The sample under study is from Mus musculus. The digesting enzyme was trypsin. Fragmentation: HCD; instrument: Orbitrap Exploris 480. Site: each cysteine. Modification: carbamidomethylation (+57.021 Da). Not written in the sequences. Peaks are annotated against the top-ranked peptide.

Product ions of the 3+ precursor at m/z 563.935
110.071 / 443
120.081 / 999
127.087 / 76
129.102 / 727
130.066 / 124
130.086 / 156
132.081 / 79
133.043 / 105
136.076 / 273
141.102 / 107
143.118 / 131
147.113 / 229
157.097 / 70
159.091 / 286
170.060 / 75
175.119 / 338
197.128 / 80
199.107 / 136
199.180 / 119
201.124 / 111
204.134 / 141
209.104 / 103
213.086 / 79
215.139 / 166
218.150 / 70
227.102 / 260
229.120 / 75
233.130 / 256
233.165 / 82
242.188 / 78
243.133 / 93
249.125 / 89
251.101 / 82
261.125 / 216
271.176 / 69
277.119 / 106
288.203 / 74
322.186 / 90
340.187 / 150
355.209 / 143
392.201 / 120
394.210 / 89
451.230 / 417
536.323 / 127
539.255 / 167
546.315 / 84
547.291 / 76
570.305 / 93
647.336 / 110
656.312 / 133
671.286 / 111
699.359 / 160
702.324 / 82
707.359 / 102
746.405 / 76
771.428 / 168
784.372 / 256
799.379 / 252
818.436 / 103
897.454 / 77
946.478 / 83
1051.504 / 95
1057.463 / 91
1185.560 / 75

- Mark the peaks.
  y(1) +K (147.113), y(2) +G (204.134), y(6) (702.324), y(7) +P (799.379), y(9) +EE (1057.463), y(10) +K (1185.560), y(1)-H2O (129.102), y(1)-NH3 (130.086), imm(F) (120.081), imm(Y) (136.076)

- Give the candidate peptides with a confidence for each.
  MPYLKEEPYFGMGK
Probability: 0.99
Other candidates: nothing close